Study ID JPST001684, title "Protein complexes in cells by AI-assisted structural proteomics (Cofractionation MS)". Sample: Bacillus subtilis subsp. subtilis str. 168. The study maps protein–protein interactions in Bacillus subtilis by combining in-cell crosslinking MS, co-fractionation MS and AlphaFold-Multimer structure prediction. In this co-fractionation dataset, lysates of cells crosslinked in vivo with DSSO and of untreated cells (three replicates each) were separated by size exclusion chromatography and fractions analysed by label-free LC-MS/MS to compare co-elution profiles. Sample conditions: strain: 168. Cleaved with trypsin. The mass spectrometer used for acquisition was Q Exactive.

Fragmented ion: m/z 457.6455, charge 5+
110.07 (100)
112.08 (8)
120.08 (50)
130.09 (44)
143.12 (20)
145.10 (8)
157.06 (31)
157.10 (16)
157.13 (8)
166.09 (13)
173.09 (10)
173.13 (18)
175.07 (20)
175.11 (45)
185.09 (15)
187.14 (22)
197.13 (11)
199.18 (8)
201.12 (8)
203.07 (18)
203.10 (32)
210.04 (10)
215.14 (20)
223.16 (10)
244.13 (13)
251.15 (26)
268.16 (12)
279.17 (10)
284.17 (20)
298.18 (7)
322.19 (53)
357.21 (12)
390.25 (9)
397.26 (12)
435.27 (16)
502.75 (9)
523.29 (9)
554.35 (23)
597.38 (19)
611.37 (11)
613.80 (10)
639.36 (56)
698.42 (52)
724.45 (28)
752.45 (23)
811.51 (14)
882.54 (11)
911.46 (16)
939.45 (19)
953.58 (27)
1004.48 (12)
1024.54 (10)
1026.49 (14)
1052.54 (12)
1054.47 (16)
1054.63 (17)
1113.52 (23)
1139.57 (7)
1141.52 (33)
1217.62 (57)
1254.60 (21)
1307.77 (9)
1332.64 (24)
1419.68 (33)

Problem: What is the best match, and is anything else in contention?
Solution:
- ALHLFGLLSDGGVHSHINHLF: near certain

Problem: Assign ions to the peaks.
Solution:
110.07: imm. H
120.08: imm. F
157.13: a2
166.09: y1
279.17: y2
322.19: b3
435.27: b4
502.75: y8^2
611.37: a6
639.36: b6
724.45: a7
752.45: b7
1217.62: y11
1332.64: y12
1419.68: y13

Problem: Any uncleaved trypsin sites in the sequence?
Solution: Zero missed sites.